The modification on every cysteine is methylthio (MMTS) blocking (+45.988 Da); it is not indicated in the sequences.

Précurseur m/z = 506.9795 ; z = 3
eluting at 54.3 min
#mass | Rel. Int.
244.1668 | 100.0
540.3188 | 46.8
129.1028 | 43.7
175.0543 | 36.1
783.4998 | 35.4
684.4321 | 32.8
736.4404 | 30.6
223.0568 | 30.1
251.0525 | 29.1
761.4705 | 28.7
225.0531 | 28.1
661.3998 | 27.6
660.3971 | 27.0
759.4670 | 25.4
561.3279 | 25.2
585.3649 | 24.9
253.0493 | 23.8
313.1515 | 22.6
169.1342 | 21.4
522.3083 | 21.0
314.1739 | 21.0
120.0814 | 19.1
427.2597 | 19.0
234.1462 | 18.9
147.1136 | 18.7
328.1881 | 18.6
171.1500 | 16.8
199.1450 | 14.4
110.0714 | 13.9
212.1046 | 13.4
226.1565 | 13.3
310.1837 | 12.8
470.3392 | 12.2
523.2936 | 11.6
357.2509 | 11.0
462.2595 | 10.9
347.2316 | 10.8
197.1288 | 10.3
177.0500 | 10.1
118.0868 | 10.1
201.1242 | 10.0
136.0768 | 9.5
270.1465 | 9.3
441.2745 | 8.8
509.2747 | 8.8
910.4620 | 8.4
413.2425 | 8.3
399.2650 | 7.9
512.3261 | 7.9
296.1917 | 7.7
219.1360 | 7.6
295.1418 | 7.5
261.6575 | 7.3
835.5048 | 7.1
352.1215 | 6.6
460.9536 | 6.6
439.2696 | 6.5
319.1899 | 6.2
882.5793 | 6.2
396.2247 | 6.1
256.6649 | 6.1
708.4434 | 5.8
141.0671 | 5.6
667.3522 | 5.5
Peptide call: KVPNTPVVVDLLPK, secure
Molecular formula: C71H123N17O19 | Calculated monoisotopic mass: 1517.9181 Da | Matched intensity: 51% | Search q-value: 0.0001 | Source protein: Phosphatidate phosphatase APP1 (APP1, P53933) | Residues the ladder does not order: K1-N4
Marked peaks: 129.1028 is y1-H2O | 147.1136 is y1 | 226.1565 is y2-H2O | 244.1668 is y2 | 261.6575 is b5-H2O²⁺ | 295.1418 is internal PNT-H2O | 310.1837 is b6-H2O²⁺ | 313.1515 is internal PNT | 314.1739 is internal VVD | 319.1899 is b6²⁺ | 328.1881 is internal VDL | 357.2509 is y3 | 413.2425 is internal VVVD | 427.2597 is internal VVDL | 439.2696 is b4 | 441.2745 is internal VDLL | 470.3392 is y4 | 509.2747 is internal PNTPV | 512.3261 is a5 | 522.3083 is b5-H2O | 523.2936 is b5-NH3 | 540.3188 is b5 | 585.3649 is y5 | 684.4321 is y6 | 708.4434 is a7 | 736.4404 is b7 | 783.4998 is y7 | 835.5048 is b8 | 882.5793 is y8

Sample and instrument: Species sampled: Saccharomyces cerevisiae. Experimental condition: material: mitochondria; method: Orbitrap Exploris 480, DDA positive mode. The enzyme used for digestion was trypsin.